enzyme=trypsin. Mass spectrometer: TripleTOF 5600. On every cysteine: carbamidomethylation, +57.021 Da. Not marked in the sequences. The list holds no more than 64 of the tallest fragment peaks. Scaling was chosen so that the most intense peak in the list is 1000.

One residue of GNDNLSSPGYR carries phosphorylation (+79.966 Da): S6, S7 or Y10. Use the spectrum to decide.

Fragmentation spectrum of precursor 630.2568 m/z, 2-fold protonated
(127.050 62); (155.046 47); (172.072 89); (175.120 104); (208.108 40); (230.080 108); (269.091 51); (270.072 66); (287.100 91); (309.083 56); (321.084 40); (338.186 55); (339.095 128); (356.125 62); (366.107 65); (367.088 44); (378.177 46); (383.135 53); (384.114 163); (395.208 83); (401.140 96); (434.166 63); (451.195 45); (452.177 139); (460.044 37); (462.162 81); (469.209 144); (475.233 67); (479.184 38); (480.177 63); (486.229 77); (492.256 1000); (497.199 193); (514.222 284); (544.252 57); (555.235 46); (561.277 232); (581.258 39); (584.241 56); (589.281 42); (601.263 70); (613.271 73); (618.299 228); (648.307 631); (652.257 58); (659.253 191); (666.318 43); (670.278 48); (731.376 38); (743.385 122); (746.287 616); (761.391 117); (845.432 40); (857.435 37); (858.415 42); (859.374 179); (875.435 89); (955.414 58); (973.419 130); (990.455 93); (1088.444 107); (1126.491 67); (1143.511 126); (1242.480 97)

Placement on S7 fits b6 at 601.263 and y5 at 659.253; placement on S6 does not. Localization to S7 is in line with y2 at 338.186, y3 at 395.208 and y4 at 492.256; localization to Y10 is not. So it is S7: GNDNLSS[+79.9663]PGYR.

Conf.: almost certain
Fragment ions: 155.046: b2-NH3, 172.072: b2, 175.120: y1, 230.080: int. ND, 269.091: b3-H2O, 270.072: b3-NH3, 287.100: b3, 338.186: y2, 378.177: y3-NH3, 383.135: b4-H2O, 384.114: b4-NH3, 395.208: y3, 401.140: b4, 475.233: y4-NH3, 486.229: a5, 492.256: y4, 497.199: b5-NH3, 514.222: b5, 561.277: y5-H3PO4, 581.258: p-H3PO4²⁺, 584.241: b6-NH3, 601.263: b6, 648.307: y6-H3PO4, 659.253: y5, 670.278: b7-H3PO4, 746.287: y6, 761.391: y7-H3PO4, 859.374: y7, 875.435: y8-H3PO4, 955.414: y8-H2O, 973.419: y8, 990.455: y9-H3PO4, 1088.444: y9